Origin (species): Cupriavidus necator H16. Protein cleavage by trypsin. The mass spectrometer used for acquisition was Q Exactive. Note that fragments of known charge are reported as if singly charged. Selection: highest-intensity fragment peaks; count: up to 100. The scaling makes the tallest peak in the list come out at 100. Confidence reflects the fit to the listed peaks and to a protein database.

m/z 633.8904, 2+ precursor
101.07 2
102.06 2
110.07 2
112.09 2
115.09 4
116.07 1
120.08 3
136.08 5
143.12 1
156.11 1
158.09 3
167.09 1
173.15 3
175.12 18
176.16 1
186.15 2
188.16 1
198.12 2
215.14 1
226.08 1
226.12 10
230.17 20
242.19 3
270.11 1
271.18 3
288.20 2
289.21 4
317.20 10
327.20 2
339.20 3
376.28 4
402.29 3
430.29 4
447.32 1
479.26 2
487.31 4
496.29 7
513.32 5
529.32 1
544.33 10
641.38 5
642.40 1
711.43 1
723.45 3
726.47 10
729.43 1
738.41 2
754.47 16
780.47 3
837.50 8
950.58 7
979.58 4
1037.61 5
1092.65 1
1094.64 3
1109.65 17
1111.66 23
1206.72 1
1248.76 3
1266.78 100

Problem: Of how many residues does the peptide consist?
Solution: A total of 10 residues.

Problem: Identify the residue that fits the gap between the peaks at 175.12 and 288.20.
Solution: The two peaks differ by 113.08; this matches leucine or isoleucine (L/I), residue mass 113.08.

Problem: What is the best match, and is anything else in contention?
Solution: (tmt)-SLGGPLPQLR (99%)

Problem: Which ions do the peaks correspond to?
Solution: imm Q at 101.07, imm R-NH3 at 112.09, y1-NH3 at 158.09, y1 at 175.12, tag ion at 230.17, y2-NH3 at 271.18, y2 at 288.20, a1 at 289.21, b1 at 317.20, int. LPQ at 339.20, a2 at 402.29, b2 at 430.29, b3 at 487.31, y4-NH3 at 496.29, y4 at 513.32, b4 at 544.33, b5 at 641.38, y6 at 723.45, a6 at 726.47, b6 at 754.47, y7 at 780.47, y8 at 837.50, y9 at 950.58, b8 at 979.58, precursor at 1266.78

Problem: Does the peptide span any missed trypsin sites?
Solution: No.